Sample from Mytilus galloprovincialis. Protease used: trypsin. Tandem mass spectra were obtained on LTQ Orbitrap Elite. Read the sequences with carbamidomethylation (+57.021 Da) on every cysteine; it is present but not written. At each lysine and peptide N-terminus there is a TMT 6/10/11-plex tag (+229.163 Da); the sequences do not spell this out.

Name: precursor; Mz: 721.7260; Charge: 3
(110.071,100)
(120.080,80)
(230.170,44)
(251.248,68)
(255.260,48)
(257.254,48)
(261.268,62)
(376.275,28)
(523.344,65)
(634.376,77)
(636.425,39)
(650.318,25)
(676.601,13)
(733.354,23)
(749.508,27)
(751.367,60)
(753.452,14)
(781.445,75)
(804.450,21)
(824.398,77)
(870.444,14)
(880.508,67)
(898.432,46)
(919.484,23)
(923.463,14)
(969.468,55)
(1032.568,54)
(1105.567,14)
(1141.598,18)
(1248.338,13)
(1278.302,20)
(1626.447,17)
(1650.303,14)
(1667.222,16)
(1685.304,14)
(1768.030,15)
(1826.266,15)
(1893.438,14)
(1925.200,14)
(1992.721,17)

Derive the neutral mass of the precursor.
2162.156 Da, obtained as 3 × (m/z − 1.00728).

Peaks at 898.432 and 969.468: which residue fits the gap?
Delta = 71.036; match: alanine (A) (residue mass 71.037).

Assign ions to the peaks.
mz,ion
376.275,y1 +K
523.344,y2 +F
636.425,y3 +L
749.508,y4 +L
650.318,b4
751.367,b5 +T
898.432,b6 +F
969.468,b7 +A
733.354,b5-H2O
870.444,a6
120.080,imm(F)
230.170,intact tag

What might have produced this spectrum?
- TGMMTFATNTELLFK [0.99]